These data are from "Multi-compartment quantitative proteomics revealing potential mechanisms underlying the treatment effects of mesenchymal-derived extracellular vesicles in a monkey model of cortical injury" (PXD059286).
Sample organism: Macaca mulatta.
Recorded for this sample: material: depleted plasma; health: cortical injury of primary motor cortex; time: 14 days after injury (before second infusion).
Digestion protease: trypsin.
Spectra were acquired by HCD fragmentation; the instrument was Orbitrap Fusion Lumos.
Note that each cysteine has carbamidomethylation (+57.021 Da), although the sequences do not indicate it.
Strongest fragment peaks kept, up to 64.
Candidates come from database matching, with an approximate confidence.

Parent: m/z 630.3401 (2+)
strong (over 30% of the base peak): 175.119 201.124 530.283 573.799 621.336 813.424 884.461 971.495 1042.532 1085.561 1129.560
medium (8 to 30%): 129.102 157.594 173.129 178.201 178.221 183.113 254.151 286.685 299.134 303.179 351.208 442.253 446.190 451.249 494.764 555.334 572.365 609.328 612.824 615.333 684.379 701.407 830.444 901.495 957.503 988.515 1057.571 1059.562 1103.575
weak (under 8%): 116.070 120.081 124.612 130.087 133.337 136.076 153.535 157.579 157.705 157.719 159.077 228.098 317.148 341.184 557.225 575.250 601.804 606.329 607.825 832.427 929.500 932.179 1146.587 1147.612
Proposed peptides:
#1 ISASAEELRQR - 99%
Formula: C51H90N18O19
Mass error: +2.1 ppm
Intensity explained: 76%
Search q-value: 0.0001
Residues the ladder does not order: L8-R9
Assigned peaks:
159.08 internal SA
173.13 a2
175.12 y1
183.11 b2-H2O
201.12 b2
254.15 b3-H2O
303.18 y2
317.15 internal SASA
341.18 b4-H2O
351.21 y5(2+)
442.25 y3-NH3
451.25 y7(2+)
494.76 y8(2+)
530.28 y9(2+)
555.33 y4-NH3
572.37 y4
573.80 y10(2+)
621.34 prec-H2O(2+)
684.38 y5-NH3
701.41 y5
813.42 y6-NH3
830.44 y6
884.46 y7-NH3
901.50 y7
957.50 b9
971.50 y8-NH3
988.52 y8
1042.53 y9-NH3
1057.57 a10
1059.56 y9
1085.56 b10
1129.56 y10-NH3
1146.59 y10